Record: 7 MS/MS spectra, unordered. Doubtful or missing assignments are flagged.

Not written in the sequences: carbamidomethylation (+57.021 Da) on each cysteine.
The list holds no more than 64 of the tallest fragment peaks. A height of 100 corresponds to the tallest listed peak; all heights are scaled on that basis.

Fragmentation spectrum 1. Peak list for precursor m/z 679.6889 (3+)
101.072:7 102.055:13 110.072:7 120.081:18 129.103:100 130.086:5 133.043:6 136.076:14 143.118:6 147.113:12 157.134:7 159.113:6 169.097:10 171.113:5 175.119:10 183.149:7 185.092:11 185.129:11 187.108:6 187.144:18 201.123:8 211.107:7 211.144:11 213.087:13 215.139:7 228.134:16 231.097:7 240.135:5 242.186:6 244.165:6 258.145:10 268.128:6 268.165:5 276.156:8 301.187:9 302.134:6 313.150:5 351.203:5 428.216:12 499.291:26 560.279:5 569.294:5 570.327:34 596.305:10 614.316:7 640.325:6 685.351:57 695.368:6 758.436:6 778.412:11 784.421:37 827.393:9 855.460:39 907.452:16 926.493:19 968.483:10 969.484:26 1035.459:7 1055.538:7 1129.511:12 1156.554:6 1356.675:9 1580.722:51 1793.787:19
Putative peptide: VSPSTAAPAVTEAAVDAPTGPK, very high, 99%
Chemical formula: C88H145N23O32 | Organism: Trypanosoma brucei | Order not shown by the fragments: P3-A7, P8-T11, P18-T19
Labelled peaks:
101.072 7 ?
102.055 13 imm E
110.072 7 ?
120.081 18 ?
129.103 100 y1-H2O
130.086 5 y1-NH3
133.043 6 ?
136.076 14 ?
143.118 6 ?
147.113 12 y1
157.134 7 ?
159.113 6 a2
169.097 10 b2-H2O
171.113 5 ?
175.119 10 ?
183.149 7 ?
185.092 11 ?
185.129 11 ?
187.108 6 b2
187.144 18 ?
201.123 8 ?
211.107 7 ?
211.144 11 ?
213.087 13 ?
215.139 7 ?
228.134 16 ?
231.097 7 ?
240.135 5 int(AAP)
242.186 6 ?
244.165 6 y2
258.145 10 ?
268.128 6 ?
268.165 5 int(PAV)
276.156 8 ?
301.187 9 y3
302.134 6 int(TEA)
313.150 5 ?
351.203 5 ?
428.216 12 int(PSTAA)
499.291 26 y5
560.279 5 ?
569.294 5 int(PAVTEA)
570.327 34 y6
596.305 10 b7-H2O
614.316 7 b7
640.325 6 ?
685.351 57 y7
695.368 6 ?
758.436 6 ?
778.412 11 ?
784.421 37 y8
827.393 9 ?
855.460 39 y9
907.452 16 ?
926.493 19 y10
968.483 10 ?
969.484 26 y21++
1035.459 7 ?
1055.538 7 y11
1129.511 12 ?
1156.554 6 ?
1356.675 9 ?
1580.722 51 ?
1793.787 19 ?

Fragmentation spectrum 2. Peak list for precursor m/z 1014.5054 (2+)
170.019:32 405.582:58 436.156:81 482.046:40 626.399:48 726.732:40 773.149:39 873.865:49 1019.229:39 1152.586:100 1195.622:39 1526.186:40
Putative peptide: [+42.0106]-MDFVEVLPDAQDPLLQR, low, 60%
Labelled peaks:
170.019 32 ?
405.582 58 ?
436.156 81 b3
482.046 40 ?
626.399 48 y5
726.732 40 ?
773.149 39 ?
873.865 49 ?
1019.229 39 ?
1152.586 100 y10
1195.622 39 ?
1526.186 40 ?

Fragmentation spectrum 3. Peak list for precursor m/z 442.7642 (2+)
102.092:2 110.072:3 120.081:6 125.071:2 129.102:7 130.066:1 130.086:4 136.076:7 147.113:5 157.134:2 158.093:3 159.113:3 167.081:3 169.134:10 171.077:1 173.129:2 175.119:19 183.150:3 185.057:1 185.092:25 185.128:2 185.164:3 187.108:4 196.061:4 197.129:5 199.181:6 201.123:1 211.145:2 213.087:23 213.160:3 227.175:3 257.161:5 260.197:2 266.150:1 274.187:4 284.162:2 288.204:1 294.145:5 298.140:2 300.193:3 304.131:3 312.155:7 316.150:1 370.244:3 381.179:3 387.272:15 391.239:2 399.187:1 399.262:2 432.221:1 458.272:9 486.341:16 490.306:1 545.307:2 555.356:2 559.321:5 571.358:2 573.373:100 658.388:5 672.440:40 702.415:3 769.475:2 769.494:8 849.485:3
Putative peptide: DPVSVLVR, very high, 99%
Chemical formula: C39H69N11O12 | Organism: Trypanosoma brucei | Order not shown by the fragments: none
Labelled peaks:
102.092 2 ?
110.072 3 ?
120.081 6 ?
125.071 2 ?
129.102 7 ?
130.066 1 ?
130.086 4 ?
136.076 7 ?
147.113 5 ?
157.134 2 ?
158.093 3 y1-NH3
159.113 3 int(VS-CO)
167.081 3 ?
169.134 10 int(PV-CO)
171.077 1 ?
173.129 2 ?
175.119 19 y1
183.150 3 ?
185.057 1 ?
185.092 25 a2
185.128 2 ?
185.164 3 int(VL-CO)
187.108 4 int(VS)
196.061 4 ?
197.129 5 int(PV)
199.181 6 ?
201.123 1 ?
211.145 2 ?
213.087 23 b2
213.160 3 int(VL)
227.175 3 ?
257.161 5 y2-NH3
260.197 2 ?
266.150 1 ?
274.187 4 y2
284.162 2 a3
288.204 1 ?
294.145 5 b3-H2O
298.140 2 ?
300.193 3 int(SVL)
304.131 3 ?
312.155 7 b3
316.150 1 ?
370.244 3 y3-NH3
381.179 3 b4-H2O
387.272 15 y3
391.239 2 ?
399.187 1 b4
399.262 2 int(VSVL)
432.221 1 ?
458.272 9 ?
486.341 16 y4
490.306 1 ?
545.307 2 ?
555.356 2 ?
559.321 5 ?
571.358 2 ?
573.373 100 y5
658.388 5 ?
672.440 40 y6
702.415 3 ?
769.475 2 ?
769.494 8 y7
849.485 3 ?

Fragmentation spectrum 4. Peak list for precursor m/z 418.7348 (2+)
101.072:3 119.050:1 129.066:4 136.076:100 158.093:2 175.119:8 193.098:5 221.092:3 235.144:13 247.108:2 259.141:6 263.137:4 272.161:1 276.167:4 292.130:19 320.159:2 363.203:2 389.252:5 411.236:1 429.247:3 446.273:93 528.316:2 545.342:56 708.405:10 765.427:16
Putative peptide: AGYVGLTR, very high, 99%
Chemical formula: C37H61N11O11 | Organism: Trypanosoma brucei | Order not shown by the fragments: none
Labelled peaks:
101.072 3 a2
119.050 1 ?
129.066 4 b2
136.076 100 imm Y
158.093 2 y1-NH3
175.119 8 y1
193.098 5 int(GY-CO)
221.092 3 int(GY)
235.144 13 int(YV-CO)
247.108 2 ?
259.141 6 y2-NH3
263.137 4 int(YV)
272.161 1 int(GLT)
276.167 4 y2
292.130 19 b3
320.159 2 int(GYV)
363.203 2 ?
389.252 5 y3
411.236 1 ?
429.247 3 y4-NH3
446.273 93 y4
528.316 2 y5-NH3
545.342 56 y5
708.405 10 y6
765.427 16 y7

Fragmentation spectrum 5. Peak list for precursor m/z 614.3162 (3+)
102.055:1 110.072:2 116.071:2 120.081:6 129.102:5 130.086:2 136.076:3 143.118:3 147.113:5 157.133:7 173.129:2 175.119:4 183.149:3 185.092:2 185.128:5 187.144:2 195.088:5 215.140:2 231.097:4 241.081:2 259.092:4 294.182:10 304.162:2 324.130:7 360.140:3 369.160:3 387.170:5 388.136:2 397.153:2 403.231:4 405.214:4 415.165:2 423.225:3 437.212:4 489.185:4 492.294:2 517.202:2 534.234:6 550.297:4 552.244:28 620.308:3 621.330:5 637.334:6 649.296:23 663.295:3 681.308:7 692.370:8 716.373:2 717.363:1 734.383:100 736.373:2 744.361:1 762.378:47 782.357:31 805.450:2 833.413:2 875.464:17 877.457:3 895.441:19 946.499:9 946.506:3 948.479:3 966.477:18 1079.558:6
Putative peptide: GHEIDPLLALTEEEFK, very high, 99%
Chemical formula: C83H129N19O28 | Organism: Trypanosoma brucei | Order not shown by the fragments: G1-H2
Labelled peaks:
102.055 1 imm E
110.072 2 imm H
116.071 2 ?
120.081 6 imm F
129.102 5 y1-H2O
130.086 2 y1-NH3
136.076 3 ?
143.118 3 ?
147.113 5 y1
157.133 7 int(LA-CO)
173.129 2 ?
175.119 4 ?
183.149 3 ?
185.092 2 ?
185.128 5 int(LA)
187.144 2 int(LT-CO)
195.088 5 b2
215.140 2 int(LT)
231.097 4 int(TE)
241.081 2 int(EE-H2O)
259.092 4 int(EE)
294.182 10 y2
304.162 2 ?
324.130 7 b3
360.140 3 int(TEE)
369.160 3 ?
387.170 5 ?
388.136 2 int(EEE)
397.153 2 ?
403.231 4 ?
405.214 4 y3-H2O
415.165 2 ?
423.225 3 y3
437.212 4 b4
489.185 4 int(TEEE)
492.294 2 ?
517.202 2 ?
534.234 6 b5-H2O
550.297 4 ?
552.244 28 b5
620.308 3 ?
621.330 5 ?
637.334 6 ?
649.296 23 b6
663.295 3 y5-H2O
681.308 7 y5
692.370 8 ?
716.373 2 ?
717.363 1 ?
734.383 100 a7
736.373 2 ?
744.361 1 b7-H2O
762.378 47 b7
782.357 31 y6
805.450 2 ?
833.413 2 ?
875.464 17 b8
877.457 3 ?
895.441 19 y7
946.499 9 b9
946.506 3 ?
948.479 3 y8-H2O
966.477 18 y8
1079.558 6 y9

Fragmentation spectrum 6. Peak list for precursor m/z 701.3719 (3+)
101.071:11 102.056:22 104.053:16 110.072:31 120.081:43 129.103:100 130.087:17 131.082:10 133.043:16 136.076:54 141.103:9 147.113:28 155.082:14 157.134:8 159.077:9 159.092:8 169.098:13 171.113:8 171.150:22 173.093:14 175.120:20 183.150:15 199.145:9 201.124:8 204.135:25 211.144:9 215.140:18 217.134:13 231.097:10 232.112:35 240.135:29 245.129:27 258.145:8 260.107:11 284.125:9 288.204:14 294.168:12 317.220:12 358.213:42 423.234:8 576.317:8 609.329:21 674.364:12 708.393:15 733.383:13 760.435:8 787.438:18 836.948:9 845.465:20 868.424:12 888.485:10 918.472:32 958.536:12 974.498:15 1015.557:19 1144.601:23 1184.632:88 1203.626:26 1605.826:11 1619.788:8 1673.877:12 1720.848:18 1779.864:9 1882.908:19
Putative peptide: ATEKPFLMPIEHVYEIGK, very high, 99%
Chemical formula: C98H152N22O27S | Organism: Trypanosoma brucei | Order not shown by the fragments: A1-T2, E3-K4, P5-F6, P9-I10, Y14-E15
Labelled peaks:
101.071 11 ?
102.056 22 imm E
104.053 16 imm M
110.072 31 imm H
120.081 43 imm F
129.103 100 y1-H2O
130.087 17 y1-NH3
131.082 10 ?
133.043 16 ?
136.076 54 imm Y
141.103 9 ?
147.113 28 y1
155.082 14 b2-H2O
157.134 8 ?
159.077 9 ?
159.092 8 ?
169.098 13 ?
171.113 8 int(IG)
171.150 22 ?
173.093 14 b2
175.120 20 ?
183.150 15 int(PI-CO)
199.145 9 ?
201.124 8 ?
204.135 25 y2
211.144 9 int(PI)
215.140 18 ?
217.134 13 int(PF-CO)
231.097 10 int(TE)
232.112 35 ?
240.135 29 int(EK-H2O)
245.129 27 int(PF)
258.145 8 int(EK)
260.107 11 ?
284.125 9 b3-H2O
288.204 14 ?
294.168 12 ?
317.220 12 y3
358.213 42 int(PFL)
423.234 8 y7++
576.317 8 int(PIEHV)
609.329 21 y5
674.364 12 b6
708.393 15 y6
733.383 13 ?
760.435 8 ?
787.438 18 b7
836.948 9 y14++
845.465 20 y7
868.424 12 ?
888.485 10 ?
918.472 32 b8
958.536 12 ?
974.498 15 y8
1015.557 19 ?
1144.601 23 ?
1184.632 88 y10
1203.626 26 ?
1605.826 11 ?
1619.788 8 ?
1673.877 12 ?
1720.848 18 ?
1779.864 9 ?
1882.908 19 ?

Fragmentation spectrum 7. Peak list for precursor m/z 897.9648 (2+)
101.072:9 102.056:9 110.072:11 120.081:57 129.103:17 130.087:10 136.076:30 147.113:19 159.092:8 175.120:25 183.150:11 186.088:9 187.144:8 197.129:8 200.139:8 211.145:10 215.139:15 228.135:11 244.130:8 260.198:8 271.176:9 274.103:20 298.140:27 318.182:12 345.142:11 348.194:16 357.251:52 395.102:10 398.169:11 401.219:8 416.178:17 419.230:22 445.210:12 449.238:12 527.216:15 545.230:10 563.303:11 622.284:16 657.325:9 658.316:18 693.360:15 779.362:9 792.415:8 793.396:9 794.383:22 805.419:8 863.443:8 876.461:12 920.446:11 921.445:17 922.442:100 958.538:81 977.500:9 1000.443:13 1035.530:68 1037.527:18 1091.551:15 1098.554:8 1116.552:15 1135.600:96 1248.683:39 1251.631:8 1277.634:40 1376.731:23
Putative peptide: ALYAVWNTALEGVTMR, very high, 99%
Chemical formula: C81H127N21O23S | Organism: Trypanosoma brucei | Order not shown by the fragments: A1-Y3, L10-E11, G12-M15
Labelled peaks:
101.072 9 ?
102.056 9 imm E
110.072 11 ?
120.081 57 ?
129.103 17 ?
130.087 10 ?
136.076 30 imm Y
147.113 19 ?
159.092 8 imm W
175.120 25 y1
183.150 11 ?
186.088 9 ?
187.144 8 ?
197.129 8 ?
200.139 8 ?
211.145 10 ?
215.139 15 ?
228.135 11 ?
244.130 8 ?
260.198 8 ?
271.176 9 ?
274.103 20 ?
298.140 27 ?
318.182 12 ?
345.142 11 ?
348.194 16 b3
357.251 52 ?
395.102 10 ?
398.169 11 ?
401.219 8 b4-H2O
416.178 17 ?
419.230 22 b4
445.210 12 ?
449.238 12 ?
527.216 15 ?
545.230 10 ?
563.303 11 y5
622.284 16 ?
657.325 9 ?
658.316 18 ?
693.360 15 ?
779.362 9 ?
792.415 8 ?
793.396 9 ?
794.383 22 ?
805.419 8 y7
863.443 8 ?
876.461 12 y8
920.446 11 ?
921.445 17 ?
922.442 100 ?
958.538 81 ?
977.500 9 y9
1000.443 13 ?
1035.530 68 ?
1037.527 18 ?
1091.551 15 y10
1098.554 8 ?
1116.552 15 ?
1135.600 96 ?
1248.683 39 ?
1251.631 8 ?
1277.634 40 y11
1376.731 23 ?

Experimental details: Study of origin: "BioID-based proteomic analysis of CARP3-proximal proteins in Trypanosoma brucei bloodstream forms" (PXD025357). The biological source of the sample is Trypanosoma brucei. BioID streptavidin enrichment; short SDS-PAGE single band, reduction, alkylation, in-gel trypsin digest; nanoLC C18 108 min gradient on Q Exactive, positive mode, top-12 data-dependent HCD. The digestion used trypsin. Which instrument? Q Exactive. These are deconvoluted peaks, so an ion of higher charge, the precursor included, can appear at its 1+ m/z.